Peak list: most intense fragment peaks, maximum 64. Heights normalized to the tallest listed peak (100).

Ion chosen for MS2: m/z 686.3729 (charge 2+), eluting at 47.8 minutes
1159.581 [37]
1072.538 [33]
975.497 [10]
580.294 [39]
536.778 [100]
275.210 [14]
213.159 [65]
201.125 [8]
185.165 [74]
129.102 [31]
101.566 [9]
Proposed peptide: VLSPEEEEAIKK
Certainty: good, 90%
Could also be: none close
Modifications: none
Calculated monoisotopic mass: 1370.7293 Da
Share of listed intensity explained: 90%
Cleavages seen: 4 of 11
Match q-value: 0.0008
Protein: Elongation factor EF-3 (CHLRE_14g615950v5, A0A2K3CXL2)
Taxon: Chlamydomonas reinhardtii
Neutral mass: 1370.731 Da
Order taken from the database: V1-L2, E5-I10
Fragment annotation: 536.78: y9(2+); 185.17: a2; 213.16: b2; 580.29: y10(2+); 1159.58: y10; 129.10: y1-H2O; 275.21: y2; 975.50: y8; 201.13: int. LS

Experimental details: The sample comes from Chlamydomonas reinhardtii. Proteolytic enzyme: trypsin. Acquisition instrument: Orbitrap Fusion.